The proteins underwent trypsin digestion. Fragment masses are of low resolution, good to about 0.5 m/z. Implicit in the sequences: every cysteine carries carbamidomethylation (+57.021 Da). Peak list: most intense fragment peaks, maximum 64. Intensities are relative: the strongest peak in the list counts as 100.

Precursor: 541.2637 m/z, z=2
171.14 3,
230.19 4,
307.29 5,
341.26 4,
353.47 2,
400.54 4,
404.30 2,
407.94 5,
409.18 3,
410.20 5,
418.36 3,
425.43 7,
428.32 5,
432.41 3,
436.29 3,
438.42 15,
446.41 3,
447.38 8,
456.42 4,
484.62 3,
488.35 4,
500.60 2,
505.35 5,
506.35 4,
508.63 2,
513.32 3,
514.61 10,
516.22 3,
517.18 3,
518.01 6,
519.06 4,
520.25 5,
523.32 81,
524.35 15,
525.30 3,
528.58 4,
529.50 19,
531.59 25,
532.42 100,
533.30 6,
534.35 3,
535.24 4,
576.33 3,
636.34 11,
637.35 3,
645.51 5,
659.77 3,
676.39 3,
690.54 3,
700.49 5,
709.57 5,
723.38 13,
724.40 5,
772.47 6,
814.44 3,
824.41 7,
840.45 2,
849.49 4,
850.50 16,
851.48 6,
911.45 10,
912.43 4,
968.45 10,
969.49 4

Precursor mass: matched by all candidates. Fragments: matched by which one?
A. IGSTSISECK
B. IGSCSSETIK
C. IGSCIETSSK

Candidate A. b and y ions matched: 12 for A, 8 for B and 8 for C.

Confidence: firm, 99%
Annotation: 171.14 b2; 230.19 a3; 307.29 y2; 341.26 b4-H2O; 428.32 b5-H2O; 436.29 y3; 447.38 y8-H2O++; 523.32 y4; 524.35 y4 isotope; 532.42 parent-H2O++; 636.34 y5; 637.35 y5 isotope; 723.38 y6; 724.40 y6 isotope; 824.41 y7; 911.45 y8; 912.43 y8 isotope; 968.45 y9; 969.49 y9 isotope